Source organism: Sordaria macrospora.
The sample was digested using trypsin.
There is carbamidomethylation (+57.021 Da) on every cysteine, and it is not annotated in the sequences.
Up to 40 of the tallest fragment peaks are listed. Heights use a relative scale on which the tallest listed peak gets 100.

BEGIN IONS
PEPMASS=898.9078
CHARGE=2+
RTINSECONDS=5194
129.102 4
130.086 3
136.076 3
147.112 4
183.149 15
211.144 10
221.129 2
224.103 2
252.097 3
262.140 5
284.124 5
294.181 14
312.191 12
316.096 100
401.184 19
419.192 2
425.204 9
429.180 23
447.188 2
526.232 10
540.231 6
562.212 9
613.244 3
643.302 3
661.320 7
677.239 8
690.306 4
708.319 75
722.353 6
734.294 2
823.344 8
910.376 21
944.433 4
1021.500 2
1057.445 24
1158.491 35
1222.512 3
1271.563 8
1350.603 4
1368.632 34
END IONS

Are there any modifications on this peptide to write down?
Yes; cyclisation to pyroglutamate on the N-terminus and oxidation on M3.

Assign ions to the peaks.
| m/z | ion |
|---|---|
| 147.112 | y1 +K |
| 262.140 | y2 +D |
| 425.204 | y3 +Y |
| 540.231 | y4 +D |
| 708.319 | y6 +PA |
| 823.344 | y7 +D |
| 910.376 | y8 +S |
| 1057.445 | y9 +F |
| 1158.491 | y10 +T |
| 1271.563 | y11 +L |
| 1368.632 | y12 +P |
| 316.096 | b3 +[-17.0265]-QGM[+15.9949] |
| 429.180 | b4 +L |
| 526.232 | b5 +P |
| 129.102 | y1-H2O |
| 130.086 | y1-NH3 |
| 690.306 | y6-H2O |
| 252.097 | b3-CH4SO |
| 722.353 | b7-H2O |
| 401.184 | a4 |
| 183.149 | internal LP-CO |
| 211.144 | internal LP |
| 284.124 | internal DPA |
| 294.181 | internal PLT-H2O |
| 312.191 | internal PLT |
| 447.188 | internal FSDP |
| 562.212 | internal PADYD |
| 661.320 | internal PLTFSD |
| 136.076 | immonium Y |

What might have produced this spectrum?
[-17.0265]-QGM[+15.9949]LPLTFSDPADYDK, probability 0.99

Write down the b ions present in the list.
b3, b4 and b5.

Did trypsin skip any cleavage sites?
No.

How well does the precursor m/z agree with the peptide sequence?
Against the calculated m/z of 898.9060, the error is +2.0 ppm.

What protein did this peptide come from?
Aconitate hydratase, mitochondrial (SMACR_03518, A0A8S9A201), residues 669 to 684.